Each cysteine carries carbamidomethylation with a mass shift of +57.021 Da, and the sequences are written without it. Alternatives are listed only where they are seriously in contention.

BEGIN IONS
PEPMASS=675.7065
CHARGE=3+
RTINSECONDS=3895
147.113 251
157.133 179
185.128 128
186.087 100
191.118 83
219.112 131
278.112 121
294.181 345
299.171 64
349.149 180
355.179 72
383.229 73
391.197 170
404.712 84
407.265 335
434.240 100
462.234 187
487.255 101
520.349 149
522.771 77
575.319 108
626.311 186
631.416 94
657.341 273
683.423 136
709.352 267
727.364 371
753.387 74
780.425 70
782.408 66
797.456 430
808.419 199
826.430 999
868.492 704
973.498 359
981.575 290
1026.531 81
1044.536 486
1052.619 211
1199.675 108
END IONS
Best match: [Delta:H(2)C(2)]-KLDQDTVFALANYILFK, 85%
Modifications: an acetaldehyde adduct on the N-terminus
Precursor error: -0.3 ppm
Explained intensity: 91%
Cleavages seen: 12 of 16
Residues whose order the peaks leave open: K1-D3, Q4-D5, N12-Y13
Annotation: 147.113 (y1), 294.181 (y2), 407.265 (y3), 520.349 (y4), 797.456 (y6), 868.492 (y7), 981.575 (y8), 1052.619 (y9), 1199.675 (y10), 383.229 (b3), 626.311 (b5), 727.364 (b6), 826.430 (b7), 973.498 (b8), 487.255 (b8 2+), 1044.536 (b9), 522.771 (b9 2+), 753.387 (b13 2+), 780.425 (y6-NH3), 709.352 (b6-H2O), 355.179 (b6-H2O 2+), 808.419 (b7-H2O), 404.712 (b7-H2O 2+), 1026.531 (b9-H2O), 157.133 (int AL-CO), 185.128 (int AL), 186.087 (int AN), 191.118 (int FA-CO), 219.112 (int FA), 278.112 (int NY), 299.171 (int LAN), 349.149 (int ANY), 391.197 (int NYI), 462.234 (int LANY)

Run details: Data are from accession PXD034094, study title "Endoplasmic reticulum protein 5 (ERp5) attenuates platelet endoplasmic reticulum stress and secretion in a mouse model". This one is from Mus musculus. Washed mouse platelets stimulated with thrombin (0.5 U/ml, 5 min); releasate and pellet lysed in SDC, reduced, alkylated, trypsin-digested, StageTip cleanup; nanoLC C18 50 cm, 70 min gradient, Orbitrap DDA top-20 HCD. Recorded for this sample: genotype: wild type; material: platelet releasate; treatment: thrombin 0.5 U/ml; time: 5 min; sex: male. The proteins underwent trypsin digestion. Fragmentation was carried out by HCD, with Q Exactive HF as the instrument.